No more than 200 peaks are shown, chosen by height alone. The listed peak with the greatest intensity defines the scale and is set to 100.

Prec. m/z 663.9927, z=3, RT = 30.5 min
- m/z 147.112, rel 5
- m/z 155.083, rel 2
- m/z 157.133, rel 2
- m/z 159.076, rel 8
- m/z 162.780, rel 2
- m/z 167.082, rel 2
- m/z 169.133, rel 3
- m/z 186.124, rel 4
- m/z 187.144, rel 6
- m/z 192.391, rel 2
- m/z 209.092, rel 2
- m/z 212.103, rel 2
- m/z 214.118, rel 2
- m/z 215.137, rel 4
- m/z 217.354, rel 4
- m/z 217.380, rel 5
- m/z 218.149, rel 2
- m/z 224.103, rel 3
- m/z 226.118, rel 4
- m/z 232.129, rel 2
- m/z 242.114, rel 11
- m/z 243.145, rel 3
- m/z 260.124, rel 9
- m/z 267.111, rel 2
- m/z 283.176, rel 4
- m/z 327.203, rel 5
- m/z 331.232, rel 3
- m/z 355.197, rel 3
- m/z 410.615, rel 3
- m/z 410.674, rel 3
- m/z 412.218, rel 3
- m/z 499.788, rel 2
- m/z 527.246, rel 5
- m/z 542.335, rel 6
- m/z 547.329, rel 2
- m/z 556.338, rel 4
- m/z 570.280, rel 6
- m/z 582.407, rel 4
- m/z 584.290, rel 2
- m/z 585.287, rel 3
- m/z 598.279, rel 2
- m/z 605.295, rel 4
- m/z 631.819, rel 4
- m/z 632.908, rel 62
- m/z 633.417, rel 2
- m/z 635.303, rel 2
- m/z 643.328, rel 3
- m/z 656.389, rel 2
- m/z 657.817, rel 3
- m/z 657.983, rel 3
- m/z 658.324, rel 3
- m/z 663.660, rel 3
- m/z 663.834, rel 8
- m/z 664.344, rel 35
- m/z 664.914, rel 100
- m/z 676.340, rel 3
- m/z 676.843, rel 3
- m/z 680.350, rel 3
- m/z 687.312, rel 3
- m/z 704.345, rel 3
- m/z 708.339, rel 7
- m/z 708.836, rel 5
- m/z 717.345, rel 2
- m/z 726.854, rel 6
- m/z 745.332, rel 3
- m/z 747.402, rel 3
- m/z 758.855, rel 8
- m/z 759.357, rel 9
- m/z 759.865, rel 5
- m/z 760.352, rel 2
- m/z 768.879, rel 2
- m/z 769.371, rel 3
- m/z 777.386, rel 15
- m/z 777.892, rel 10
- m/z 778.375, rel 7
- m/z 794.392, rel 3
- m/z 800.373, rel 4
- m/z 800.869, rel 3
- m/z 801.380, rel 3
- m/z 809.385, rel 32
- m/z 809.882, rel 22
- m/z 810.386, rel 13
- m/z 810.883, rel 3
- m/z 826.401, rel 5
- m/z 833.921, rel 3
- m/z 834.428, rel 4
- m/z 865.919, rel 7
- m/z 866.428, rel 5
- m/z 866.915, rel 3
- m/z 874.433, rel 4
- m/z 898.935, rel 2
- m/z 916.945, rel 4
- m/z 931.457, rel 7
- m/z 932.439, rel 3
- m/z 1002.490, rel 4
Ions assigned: 147.11 y1 +K, 680.35 y5, 794.39 y6 +N, 931.46 y7 +H, 1002.49 y8 +A, 570.28 y9 2+ +H, 708.34 y11 2+ +FE, 758.86 y12 2+ +T, 809.39 y13 2+ +T, 865.92 y14 2+ +I, 159.08 b2 +TG, 260.12 b3 +T, 777.39 y6-NH3, 676.34 y11-CH4SO 2+, 726.85 y12-CH4SO 2+, 800.37 y13-H2O 2+, 833.92 y14-CH4SO 2+, 242.11 b3-H2O, 355.20 b4-H2O, 704.35 b7-H2O, 232.13 a3, 657.98 precursor-H2O 3+, 676.84 y11-CH4SO 2+ iso1, 708.84 y11 2+ iso1, 759.36 y12 2+ iso1, 759.87 y12 2+ iso2, 800.87 y13-H2O 2+ iso1, 809.88 y13 2+ iso1, 810.39 y13 2+ iso2, 810.88 y13 2+ iso3, 834.43 y14-CH4SO 2+ iso1, 866.43 y14 2+ iso1
Best match: TGTITTFEHAHNMRVM(ox)K (70%); or TGTITTFEHAHNM(ox)RVMK (25%)
These differ only in where the modification sits.
Taxon: Mus musculus

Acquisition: Sample organism: Mus musculus. Conditions of this sample: strain: NRAS-mutated mouse melanoma cells; material: cultured melanoma cells; medium: HAM F-12 with 10% fetal bovine serum; extract: anti-ARAF immunoprecipitation, on-bead tryptic digest. Digestion of the proteins employed trypsin. Fragmentation by HCD; spectra measured on Q Exactive HF-X.